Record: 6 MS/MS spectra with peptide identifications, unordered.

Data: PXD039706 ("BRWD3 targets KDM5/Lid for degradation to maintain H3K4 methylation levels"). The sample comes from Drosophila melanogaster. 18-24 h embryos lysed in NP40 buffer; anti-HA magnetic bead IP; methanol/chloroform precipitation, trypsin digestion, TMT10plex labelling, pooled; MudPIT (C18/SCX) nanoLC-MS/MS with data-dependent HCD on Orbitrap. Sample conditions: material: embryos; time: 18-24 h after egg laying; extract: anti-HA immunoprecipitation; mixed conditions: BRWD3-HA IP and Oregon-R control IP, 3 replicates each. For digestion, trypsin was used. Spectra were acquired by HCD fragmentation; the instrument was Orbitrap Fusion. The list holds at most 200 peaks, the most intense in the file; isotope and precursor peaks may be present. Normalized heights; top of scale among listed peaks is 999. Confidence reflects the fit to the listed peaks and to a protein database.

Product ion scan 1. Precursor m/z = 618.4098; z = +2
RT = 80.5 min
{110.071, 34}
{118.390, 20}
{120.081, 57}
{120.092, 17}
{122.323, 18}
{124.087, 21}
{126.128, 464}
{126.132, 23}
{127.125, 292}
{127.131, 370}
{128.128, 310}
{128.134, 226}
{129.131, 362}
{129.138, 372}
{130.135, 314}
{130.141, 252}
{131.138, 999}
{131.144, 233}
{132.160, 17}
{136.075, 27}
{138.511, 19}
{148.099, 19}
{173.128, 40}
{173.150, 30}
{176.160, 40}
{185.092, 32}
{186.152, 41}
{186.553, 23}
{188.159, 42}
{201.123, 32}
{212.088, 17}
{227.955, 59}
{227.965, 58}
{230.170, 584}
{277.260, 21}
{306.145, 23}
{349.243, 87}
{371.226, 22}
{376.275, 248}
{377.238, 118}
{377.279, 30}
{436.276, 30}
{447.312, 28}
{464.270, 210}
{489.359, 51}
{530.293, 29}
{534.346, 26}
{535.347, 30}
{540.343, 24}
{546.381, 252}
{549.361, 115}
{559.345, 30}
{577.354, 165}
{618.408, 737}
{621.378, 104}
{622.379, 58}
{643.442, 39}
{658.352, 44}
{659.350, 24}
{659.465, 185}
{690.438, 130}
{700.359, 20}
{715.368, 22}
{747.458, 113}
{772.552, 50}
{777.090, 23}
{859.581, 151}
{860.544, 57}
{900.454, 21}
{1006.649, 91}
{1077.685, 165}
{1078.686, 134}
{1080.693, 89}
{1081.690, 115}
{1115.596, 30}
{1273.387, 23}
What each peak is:
120.081  Imm-F
126.128  reporter ion
126.132  reporter ion
127.125  reporter ion
127.131  reporter ion
128.128  reporter ion
128.134  reporter ion
129.131  reporter ion
129.138  reporter ion
130.135  reporter ion
130.141  reporter ion
131.138  reporter ion
131.144  reporter ion
173.128  internal SI-CO
201.123  internal SI
230.170  cleaved tag
349.243  a1
371.226  internal SIIG
376.275  y1
377.238  b1
377.279  y1 isotope
436.276  a2
464.270  b2
489.359  y2
546.381  y3
549.361  a3
559.345  b3-H2O
577.354  b3
618.408  precursor++
659.465  y4
690.438  b4
747.458  b5
772.552  y5
859.581  y6
860.544  b6
Putative peptide: [TMT6plex]-FSIIGLK[TMT6plex]
Probability: 0.99
Precursor mass error: -0.4 ppm; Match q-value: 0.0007; Species: Drosophila melanogaster; Precursor neutral mass: 1234.805 Da

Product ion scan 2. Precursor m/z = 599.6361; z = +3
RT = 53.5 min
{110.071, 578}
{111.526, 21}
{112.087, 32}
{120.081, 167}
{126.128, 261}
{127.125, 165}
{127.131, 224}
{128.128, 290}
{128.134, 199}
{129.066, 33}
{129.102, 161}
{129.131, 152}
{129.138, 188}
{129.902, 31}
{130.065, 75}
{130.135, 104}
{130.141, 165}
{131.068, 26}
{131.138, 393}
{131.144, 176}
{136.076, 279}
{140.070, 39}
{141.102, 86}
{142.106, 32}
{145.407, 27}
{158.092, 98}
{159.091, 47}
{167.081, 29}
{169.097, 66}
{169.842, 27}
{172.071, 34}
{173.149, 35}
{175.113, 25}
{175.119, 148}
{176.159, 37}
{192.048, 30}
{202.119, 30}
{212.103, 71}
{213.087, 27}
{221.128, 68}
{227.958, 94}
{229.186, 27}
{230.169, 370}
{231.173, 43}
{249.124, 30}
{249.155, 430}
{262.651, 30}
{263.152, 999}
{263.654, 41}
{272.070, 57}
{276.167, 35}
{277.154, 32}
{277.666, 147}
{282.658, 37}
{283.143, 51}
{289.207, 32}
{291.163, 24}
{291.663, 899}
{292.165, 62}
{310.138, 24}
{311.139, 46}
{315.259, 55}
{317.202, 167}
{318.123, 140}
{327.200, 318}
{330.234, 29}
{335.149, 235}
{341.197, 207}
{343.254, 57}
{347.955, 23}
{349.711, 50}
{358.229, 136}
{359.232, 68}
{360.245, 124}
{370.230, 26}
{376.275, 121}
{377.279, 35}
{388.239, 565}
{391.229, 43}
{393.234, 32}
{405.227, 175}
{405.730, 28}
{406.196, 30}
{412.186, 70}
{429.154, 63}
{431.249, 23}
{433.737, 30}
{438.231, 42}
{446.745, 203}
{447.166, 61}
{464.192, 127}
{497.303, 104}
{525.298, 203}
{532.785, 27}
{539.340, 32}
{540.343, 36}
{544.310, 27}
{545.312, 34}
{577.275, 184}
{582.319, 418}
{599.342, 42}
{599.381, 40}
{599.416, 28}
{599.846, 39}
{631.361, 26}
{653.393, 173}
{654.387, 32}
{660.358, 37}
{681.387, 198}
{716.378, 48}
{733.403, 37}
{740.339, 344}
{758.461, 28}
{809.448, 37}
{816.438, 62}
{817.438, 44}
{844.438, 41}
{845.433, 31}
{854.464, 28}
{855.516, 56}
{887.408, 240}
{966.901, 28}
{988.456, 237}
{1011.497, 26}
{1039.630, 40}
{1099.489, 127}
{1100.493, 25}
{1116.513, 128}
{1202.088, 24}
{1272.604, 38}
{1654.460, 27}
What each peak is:
110.071  Imm-H
112.087  Imm-R-NH3
120.081  Imm-F
126.128  reporter ion
127.125  reporter ion
127.131  reporter ion
128.128  reporter ion
128.134  reporter ion
129.131  reporter ion
129.138  reporter ion
130.135  reporter ion
130.141  reporter ion
131.138  reporter ion
131.144  reporter ion
136.076  Imm-Y
158.092  y1-NH3
175.119  y1
221.128  internal TF-CO
230.169  cleaved tag
231.173  cleaved tag isotope
249.124  internal TF
263.152  b3++
263.654  b3++ isotope
277.154  internal YI
282.658  b4-H2O++
283.143  internal FY-CO
289.207  a1
291.663  b4++
292.165  b4++ isotope
311.139  internal FY
317.202  b1
318.123  y2-NH3
335.149  y2
341.197  b5++
360.245  a2
370.230  b2-H2O
388.239  b2
405.227  b6++
405.730  b6++ isotope
406.196  internal YIE
412.186  internal TFY
446.745  b7-H2O++
447.166  y3-NH3
464.192  y3
497.303  a3
525.298  b3
577.275  y4
582.319  b4
653.393  a5
681.387  b5
740.339  y5
809.448  b6
887.408  y6
988.456  y7
1099.489  y8-NH3
1100.493  y8-NH3 isotope
1116.513  y8
1272.604  y10
Putative peptide: [TMT6plex]-SAHGVQTFYIEC[Carbamidomethyl]R
Probability: 0.99
Precursor mass error: -0.8 ppm; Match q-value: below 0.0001; Species: Drosophila melanogaster; Precursor neutral mass: 1795.886 Da

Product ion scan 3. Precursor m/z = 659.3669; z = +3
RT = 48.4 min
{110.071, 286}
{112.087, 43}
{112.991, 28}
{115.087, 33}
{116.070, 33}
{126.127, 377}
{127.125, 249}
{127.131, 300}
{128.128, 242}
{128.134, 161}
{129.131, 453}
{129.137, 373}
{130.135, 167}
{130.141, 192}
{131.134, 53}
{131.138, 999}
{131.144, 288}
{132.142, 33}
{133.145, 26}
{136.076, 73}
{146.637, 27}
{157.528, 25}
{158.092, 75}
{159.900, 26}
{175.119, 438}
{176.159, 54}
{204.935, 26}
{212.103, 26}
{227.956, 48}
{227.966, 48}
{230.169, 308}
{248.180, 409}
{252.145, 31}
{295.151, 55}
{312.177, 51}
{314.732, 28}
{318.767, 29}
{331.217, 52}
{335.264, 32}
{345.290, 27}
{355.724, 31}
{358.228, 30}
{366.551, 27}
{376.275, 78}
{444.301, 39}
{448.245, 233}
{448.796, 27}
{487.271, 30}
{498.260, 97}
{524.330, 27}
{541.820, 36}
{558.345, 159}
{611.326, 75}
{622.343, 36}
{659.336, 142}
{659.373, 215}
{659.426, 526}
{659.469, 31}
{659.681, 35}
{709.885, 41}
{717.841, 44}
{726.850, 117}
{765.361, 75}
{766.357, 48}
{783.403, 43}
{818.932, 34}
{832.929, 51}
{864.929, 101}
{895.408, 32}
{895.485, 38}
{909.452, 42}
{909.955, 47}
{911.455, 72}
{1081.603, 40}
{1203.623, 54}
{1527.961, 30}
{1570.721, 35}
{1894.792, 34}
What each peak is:
112.087  Imm-R-NH3
126.127  reporter ion
127.125  reporter ion
127.131  reporter ion
128.128  reporter ion
128.134  reporter ion
129.131  reporter ion
129.137  reporter ion
130.135  reporter ion
130.141  reporter ion
131.134  reporter ion
131.138  reporter ion
131.144  reporter ion
132.142  reporter ion isotope
158.092  y1-NH3
175.119  y1
230.169  cleaved tag
331.217  b1
444.301  b2
448.245  y7++
558.345  b3
611.326  y5
895.485  y7
1081.603  b8
1203.623  y10-NH3
Putative peptide: [TMT6plex]-TLNPTPLDQRPNQPR
Probability: 0.90
Precursor mass error: -0.7 ppm; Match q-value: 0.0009; Species: Drosophila melanogaster; Precursor neutral mass: 1975.079 Da

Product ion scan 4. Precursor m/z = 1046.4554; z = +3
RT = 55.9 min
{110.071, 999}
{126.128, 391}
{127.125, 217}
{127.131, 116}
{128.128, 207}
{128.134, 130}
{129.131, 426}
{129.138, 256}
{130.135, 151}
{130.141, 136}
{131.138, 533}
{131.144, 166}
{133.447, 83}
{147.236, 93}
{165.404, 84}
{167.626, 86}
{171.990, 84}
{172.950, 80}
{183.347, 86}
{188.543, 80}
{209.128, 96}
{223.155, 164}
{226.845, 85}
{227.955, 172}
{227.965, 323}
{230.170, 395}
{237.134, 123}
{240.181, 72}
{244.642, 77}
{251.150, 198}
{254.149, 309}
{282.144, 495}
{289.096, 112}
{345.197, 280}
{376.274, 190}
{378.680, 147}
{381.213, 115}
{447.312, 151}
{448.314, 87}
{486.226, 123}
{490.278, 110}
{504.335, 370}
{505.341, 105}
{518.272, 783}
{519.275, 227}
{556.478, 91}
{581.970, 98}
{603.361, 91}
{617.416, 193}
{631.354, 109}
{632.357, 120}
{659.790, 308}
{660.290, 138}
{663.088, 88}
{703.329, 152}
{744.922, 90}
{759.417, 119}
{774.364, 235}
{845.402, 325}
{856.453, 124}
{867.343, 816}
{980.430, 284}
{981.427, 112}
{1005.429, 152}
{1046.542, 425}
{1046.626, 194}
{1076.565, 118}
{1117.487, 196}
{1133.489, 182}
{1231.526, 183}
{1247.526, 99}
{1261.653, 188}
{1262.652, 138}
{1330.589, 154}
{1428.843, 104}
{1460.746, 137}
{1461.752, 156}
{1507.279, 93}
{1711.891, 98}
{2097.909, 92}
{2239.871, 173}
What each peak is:
110.071  Imm-H
126.128  reporter ion
127.125  reporter ion
127.131  reporter ion
128.128  reporter ion
128.134  reporter ion
129.131  reporter ion
129.138  reporter ion
130.135  reporter ion
130.141  reporter ion
131.138  reporter ion
131.144  reporter ion
230.170  cleaved tag
289.096  internal AC[Carbamidomethyl]G
345.197  b1
703.329  b4
774.364  b5
845.402  b6
867.343  y7
980.430  y8
981.427  y8 isotope
1005.429  b7
1117.487  y9
1133.489  b9
1231.526  y10
1247.526  b10
1330.589  y11
Putative peptide: [TMT6plex]-DPC[Carbamidomethyl]TAAC[Carbamidomethyl]GANAEC[Carbamidomethyl]TVVNHLPSC[Carbamidomethyl]SC[Carbamidomethyl]TR
Probability: 0.90
Precursor mass error: -0.4 ppm; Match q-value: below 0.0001; Species: Drosophila melanogaster; Precursor neutral mass: 3136.344 Da

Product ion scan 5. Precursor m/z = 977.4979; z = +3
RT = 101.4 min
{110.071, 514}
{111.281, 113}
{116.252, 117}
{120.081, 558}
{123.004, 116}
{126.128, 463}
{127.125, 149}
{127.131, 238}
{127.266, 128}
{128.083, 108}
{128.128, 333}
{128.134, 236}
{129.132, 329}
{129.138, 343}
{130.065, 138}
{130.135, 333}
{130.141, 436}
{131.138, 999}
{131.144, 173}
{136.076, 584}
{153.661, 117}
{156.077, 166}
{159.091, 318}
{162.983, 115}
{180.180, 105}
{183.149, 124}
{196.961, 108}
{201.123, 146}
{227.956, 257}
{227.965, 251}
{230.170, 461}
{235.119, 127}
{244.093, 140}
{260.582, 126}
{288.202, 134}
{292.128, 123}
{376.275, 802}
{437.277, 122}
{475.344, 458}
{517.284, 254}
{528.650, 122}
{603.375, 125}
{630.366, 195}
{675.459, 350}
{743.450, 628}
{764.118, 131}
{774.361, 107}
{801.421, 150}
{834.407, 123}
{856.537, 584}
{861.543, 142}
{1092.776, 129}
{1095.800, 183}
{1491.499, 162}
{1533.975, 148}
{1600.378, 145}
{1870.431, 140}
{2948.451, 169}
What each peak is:
126.128  reporter ion
127.125  reporter ion
127.131  reporter ion
128.128  reporter ion
128.134  reporter ion
129.132  reporter ion
129.138  reporter ion
130.135  reporter ion
130.141  reporter ion
131.138  reporter ion
131.144  reporter ion
136.076  Imm-Y
159.091  Imm-W
201.123  internal SI
230.170  cleaved tag
376.275  y1
475.344  y2
517.284  b3
630.366  b4
675.459  y4
743.450  b5
856.537  b6
861.543  y5
Putative peptide: [TMT6plex]-ATDLLLMGEEASESDDYWSIVK[TMT6plex]
Probability: 0.90
Precursor mass error: +1.6 ppm; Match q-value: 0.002; Precursor neutral mass: 2929.472 Da

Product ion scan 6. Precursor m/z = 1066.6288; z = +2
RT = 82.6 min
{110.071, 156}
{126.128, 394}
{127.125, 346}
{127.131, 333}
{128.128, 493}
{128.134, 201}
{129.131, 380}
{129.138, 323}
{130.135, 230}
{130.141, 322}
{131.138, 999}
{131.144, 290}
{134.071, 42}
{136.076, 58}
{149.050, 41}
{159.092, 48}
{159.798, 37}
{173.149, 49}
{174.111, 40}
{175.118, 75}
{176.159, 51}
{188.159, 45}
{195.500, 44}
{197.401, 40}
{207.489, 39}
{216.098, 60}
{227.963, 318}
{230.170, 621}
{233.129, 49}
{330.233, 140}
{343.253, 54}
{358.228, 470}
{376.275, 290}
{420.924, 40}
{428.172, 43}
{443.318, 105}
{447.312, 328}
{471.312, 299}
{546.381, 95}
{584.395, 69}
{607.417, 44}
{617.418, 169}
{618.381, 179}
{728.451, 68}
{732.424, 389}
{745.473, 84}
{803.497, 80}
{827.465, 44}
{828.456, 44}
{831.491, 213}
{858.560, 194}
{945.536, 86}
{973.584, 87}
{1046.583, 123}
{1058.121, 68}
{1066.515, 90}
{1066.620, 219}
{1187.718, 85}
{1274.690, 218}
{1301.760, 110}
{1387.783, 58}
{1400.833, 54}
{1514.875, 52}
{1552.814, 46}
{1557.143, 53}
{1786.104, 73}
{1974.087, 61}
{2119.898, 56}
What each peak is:
126.128  reporter ion
127.125  reporter ion
127.131  reporter ion
128.128  reporter ion
128.134  reporter ion
129.131  reporter ion
129.138  reporter ion
130.135  reporter ion
130.141  reporter ion
131.138  reporter ion
131.144  reporter ion
216.098  internal NT
230.170  cleaved tag
330.233  a1
358.228  b1
376.275  y1
443.318  a2
447.312  y2
471.312  b2
546.381  y3
617.418  y4
618.381  b3
728.451  y5-NH3
732.424  b4
745.473  y5
803.497  a5
831.491  b5
858.560  y6
945.536  b6
973.584  y7
1046.583  b7
1058.121  precursor-NH3++
1066.620  precursor++
1187.718  y9
1274.690  b9
1301.760  y10
1387.783  b10
1400.833  y11
1514.875  y12
Putative peptide: [TMT6plex]-QIFNVNTLDLQAVAK[TMT6plex]
Probability: 0.99
Precursor mass error: +1.1 ppm; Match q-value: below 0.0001; Species: Drosophila melanogaster; Precursor neutral mass: 2131.243 Da